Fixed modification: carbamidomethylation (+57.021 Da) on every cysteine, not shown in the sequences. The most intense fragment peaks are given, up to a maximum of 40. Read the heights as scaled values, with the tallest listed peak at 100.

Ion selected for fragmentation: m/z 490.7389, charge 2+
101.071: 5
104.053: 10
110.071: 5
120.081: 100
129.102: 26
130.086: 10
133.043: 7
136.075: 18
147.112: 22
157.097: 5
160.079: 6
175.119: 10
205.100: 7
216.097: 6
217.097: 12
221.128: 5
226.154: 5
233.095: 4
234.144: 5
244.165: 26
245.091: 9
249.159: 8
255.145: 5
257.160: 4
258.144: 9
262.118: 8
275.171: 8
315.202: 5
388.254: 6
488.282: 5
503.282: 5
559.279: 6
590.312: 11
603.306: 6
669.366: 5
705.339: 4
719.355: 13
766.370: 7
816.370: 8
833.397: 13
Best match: FNESDLQK, probability 0.99
Modified residues: none
Formula: C42H65N11O16
Monoisotopic mass: 979.4611 Da
Precursor error: +2.2 ppm
Share of listed intensity explained: 59%
Cleavages seen: 7 of 7
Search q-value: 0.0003
Protein match: GRIP and coiled-coil domain-containing protein 2-like (LOC116301995, A0A6P8IJG5)
Residues: 2389-2396
Observed mass: 979.463 Da
Peak labels:
- imm(Q), 101.071
- imm(F), 120.081
- y1-H2O, 129.102
- y1-NH3, 130.086
- y1, 147.112
- b2-NH3, 245.091
- y2-H2O, 257.160
- y2-NH3, 258.144
- b2, 262.118
- y2, 275.171
- y3, 388.254
- y4, 503.282
- y5, 590.312
- y6, 719.355
- y7-NH3, 816.370
- y7, 833.397

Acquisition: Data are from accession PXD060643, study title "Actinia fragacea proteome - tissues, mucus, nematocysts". The sample was obtained from Actinia fragacea. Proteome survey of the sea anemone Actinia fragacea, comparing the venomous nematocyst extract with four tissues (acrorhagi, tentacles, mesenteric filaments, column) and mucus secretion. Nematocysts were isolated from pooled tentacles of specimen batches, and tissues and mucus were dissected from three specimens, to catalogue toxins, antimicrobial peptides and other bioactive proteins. Sample conditions: material: nematocysts; extract: SDT buffer protein extract, trypsin digest. enzyme=trypsin. Mass spectrometer used: Q Exactive HF.